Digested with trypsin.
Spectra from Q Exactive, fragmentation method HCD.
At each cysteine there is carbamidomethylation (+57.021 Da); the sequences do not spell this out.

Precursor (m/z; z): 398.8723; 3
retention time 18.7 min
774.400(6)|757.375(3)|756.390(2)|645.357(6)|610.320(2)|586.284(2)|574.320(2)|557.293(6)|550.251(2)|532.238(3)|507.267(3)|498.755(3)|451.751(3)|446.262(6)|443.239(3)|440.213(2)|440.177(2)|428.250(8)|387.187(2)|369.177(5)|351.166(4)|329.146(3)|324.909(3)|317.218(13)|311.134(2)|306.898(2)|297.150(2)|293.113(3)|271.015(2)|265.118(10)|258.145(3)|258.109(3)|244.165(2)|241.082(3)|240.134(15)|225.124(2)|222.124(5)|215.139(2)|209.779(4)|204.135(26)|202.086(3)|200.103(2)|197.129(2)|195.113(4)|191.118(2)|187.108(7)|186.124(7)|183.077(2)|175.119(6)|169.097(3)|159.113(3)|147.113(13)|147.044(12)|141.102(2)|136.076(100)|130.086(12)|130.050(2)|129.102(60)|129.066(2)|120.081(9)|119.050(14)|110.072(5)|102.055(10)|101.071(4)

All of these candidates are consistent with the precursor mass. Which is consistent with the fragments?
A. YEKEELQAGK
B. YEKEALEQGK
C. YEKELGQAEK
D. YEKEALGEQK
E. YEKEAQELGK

E

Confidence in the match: confident, 99%
Peaks accounted for: y1+ +K at 147.113; y2+ +G at 204.135; y3+ +L at 317.218; y3++ at 159.113; y4+ +E at 446.262; y5+ +Q at 574.320; y6+ +A at 645.357; y7+ +E at 774.400; y8++ +K at 451.751; b2+ +YE at 293.113; b4+ +KE at 550.251; y1-H2O+ at 129.102; y1-NH3+ at 130.086; y2-H2O+ at 186.124; y2-NH3+ at 187.108; y4-H2O+ at 428.250; y5-NH3+ at 557.293; y7-H2O+ at 756.390; y7-NH3+ at 757.375; y8-NH3++ at 443.239; y9-H2O++ at 507.267; b4-H2O+ at 532.238; a2+ at 265.118; int. AQ at 200.103; int. EK-H2O at 240.134; int. QE at 258.109; int. EK at 258.145; int. EAQ-H2O at 311.134; int. EAQ at 329.146; int. EKE-H2O at 369.177; int. EKE at 387.187; imm(Q) at 101.071; imm(E) at 102.055; imm(Y) at 136.076